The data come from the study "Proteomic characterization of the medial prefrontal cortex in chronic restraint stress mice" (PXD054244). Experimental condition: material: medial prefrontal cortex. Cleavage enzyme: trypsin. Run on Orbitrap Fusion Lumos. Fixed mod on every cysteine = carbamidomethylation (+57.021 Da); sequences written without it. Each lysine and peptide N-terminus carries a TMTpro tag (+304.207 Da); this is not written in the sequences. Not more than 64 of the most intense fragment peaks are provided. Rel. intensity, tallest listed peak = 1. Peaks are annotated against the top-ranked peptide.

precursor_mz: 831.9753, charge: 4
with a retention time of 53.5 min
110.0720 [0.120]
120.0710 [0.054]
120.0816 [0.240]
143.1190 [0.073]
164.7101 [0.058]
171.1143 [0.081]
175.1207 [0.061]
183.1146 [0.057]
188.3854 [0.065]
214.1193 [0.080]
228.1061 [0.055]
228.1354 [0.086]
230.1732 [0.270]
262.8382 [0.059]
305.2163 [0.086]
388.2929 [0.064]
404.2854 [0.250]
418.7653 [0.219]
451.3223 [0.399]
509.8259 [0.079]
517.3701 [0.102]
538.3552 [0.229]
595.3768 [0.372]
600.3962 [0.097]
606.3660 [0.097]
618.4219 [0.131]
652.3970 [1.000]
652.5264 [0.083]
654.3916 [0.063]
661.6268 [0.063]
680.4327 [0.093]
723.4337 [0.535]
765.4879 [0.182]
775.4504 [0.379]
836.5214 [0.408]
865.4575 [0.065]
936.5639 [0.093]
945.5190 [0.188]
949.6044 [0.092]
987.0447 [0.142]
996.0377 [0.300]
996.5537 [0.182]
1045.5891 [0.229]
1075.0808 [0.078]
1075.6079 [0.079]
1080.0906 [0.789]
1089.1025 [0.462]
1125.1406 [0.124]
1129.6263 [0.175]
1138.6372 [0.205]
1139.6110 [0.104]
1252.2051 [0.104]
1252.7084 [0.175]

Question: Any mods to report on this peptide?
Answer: Negative.

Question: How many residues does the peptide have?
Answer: Peptide length = 27 residues.

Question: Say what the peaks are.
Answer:
451.3223	y1
538.3552	y2
595.3768	y3
652.3970	y4
723.4337	y5
936.5639	y8
404.2854	b1
517.3701	b2
618.4219	b3
765.4879	b4
836.5214	b5
949.6044	b6
775.4504	b11(2+)
945.5190	b14(2+)
996.0377	b15(2+)
1045.5891	b16(2+)
1089.1025	b17(2+)
1138.6372	b18(2+)
1252.2051	b21(2+)
600.3962	b3-H2O
987.0447	b15-H2O(2+)
1080.0906	b17-H2O(2+)
1129.6263	b18-H2O(2+)
143.1190	internal IG-CO
171.1143	internal IG
214.1193	internal GGV
228.1354	internal IGG
120.0816	F immonium
305.2163	cleaved tag
1252.7084	b21(2+) iso1

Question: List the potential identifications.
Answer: VLTFALSEEVRPQDTVSVIGGVAGGSK
Confidence: very strong